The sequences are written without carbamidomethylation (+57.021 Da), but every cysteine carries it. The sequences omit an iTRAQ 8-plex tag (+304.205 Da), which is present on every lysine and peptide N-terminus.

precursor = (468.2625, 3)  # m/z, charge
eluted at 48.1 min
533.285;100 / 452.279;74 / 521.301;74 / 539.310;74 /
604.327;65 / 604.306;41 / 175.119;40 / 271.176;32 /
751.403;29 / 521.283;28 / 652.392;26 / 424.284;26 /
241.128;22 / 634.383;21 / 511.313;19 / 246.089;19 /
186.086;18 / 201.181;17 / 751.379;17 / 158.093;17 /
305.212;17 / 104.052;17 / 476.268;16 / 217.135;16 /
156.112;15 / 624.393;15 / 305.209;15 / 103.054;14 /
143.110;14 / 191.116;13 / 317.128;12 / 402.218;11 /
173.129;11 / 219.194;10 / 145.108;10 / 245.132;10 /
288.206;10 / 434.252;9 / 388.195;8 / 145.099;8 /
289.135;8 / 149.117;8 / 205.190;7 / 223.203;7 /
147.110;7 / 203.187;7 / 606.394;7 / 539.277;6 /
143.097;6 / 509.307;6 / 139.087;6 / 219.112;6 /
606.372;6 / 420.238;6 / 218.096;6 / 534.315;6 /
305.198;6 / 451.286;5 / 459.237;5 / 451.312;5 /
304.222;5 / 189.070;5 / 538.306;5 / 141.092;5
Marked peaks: 175.12 -> y1 +R | 288.21 -> y2 +L | 476.27 -> y4 +GM | 533.29 -> y5 +G | 604.33 -> y6 +A | 751.40 -> y7 +F | 452.28 -> b1 +F | 539.31 -> b2 +S | 652.39 -> b3 +L | 158.09 -> y1-NH3 | 271.18 -> y2-NH3 | 402.22 -> y3-NH3 | 459.24 -> y4-NH3 | 521.30 -> b2-H2O | 634.38 -> b3-H2O | 424.28 -> a1 | 511.31 -> a2 | 624.39 -> a3 | 186.09 -> AGG internal | 189.07 -> GM internal | 191.12 -> FA-CO internal | 217.14 -> ML-CO internal | 219.11 -> FA internal | 245.13 -> ML internal | 246.09 -> GGM internal | 317.13 -> AGGM internal | 104.05 -> immonium M | 305.21 -> whole tag
Rank 1: FSLFAGGMLR (99%)
PTMs: only the fixed ones | Theoretical neutral mass: 1401.7745 Da | Precursor mass error: -6.3 ppm | Bond coverage: 8 of 9 | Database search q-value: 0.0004 | From protein: GOLD domain-containing protein (TMED9, A0ABI7ZJ29) | Observed mass: 1401.766 Da | Residues whose order the peaks leave open: G7-M8

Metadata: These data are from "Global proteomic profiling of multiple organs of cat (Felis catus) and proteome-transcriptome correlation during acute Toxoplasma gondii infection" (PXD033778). Sample from Felis catus. Cats were orally infected with Toxoplasma gondii PRU cysts or given PBS, and six organs were harvested on day 7 post-infection. iTRAQ 8-plex proteomics compared infected and control cats in each organ. The proteins had been digested by trypsin. The instrument was TripleTOF 5600.